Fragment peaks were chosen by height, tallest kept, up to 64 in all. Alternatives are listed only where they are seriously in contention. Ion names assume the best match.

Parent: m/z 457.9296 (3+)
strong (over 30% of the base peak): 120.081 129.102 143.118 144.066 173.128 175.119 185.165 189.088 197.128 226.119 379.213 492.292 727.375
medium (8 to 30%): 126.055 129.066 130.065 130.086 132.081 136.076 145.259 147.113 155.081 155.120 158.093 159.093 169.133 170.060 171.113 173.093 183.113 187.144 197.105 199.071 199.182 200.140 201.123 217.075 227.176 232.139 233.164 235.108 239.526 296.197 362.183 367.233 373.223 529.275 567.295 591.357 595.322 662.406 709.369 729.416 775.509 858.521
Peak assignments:
175.119 y1
232.139 y2
379.213 y3
492.292 y4
591.357 y5
662.406 y6
858.521 y8
158.093 y1-17
362.183 y3-17
173.093 a2
367.233 internal PVAV
120.081 F immonium
Proposed sequence: EAANKPVAVIFGR, probability 99%
Modifications: none; Elemental formula: C62H102N18O17; Monoisotopic mass: 1370.7670 Da; Share of listed intensity explained: 33%; Cleavages seen: 7 of 12; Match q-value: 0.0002; Order not fixed by the main ion series: E1-K5, P6-V7

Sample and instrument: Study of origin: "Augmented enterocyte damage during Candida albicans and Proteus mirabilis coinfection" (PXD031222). Species in the dataset: Candida albicans and Proteus mirabilis HI4320. The protease used was trypsin. Analysis was carried out on Q Exactive HF.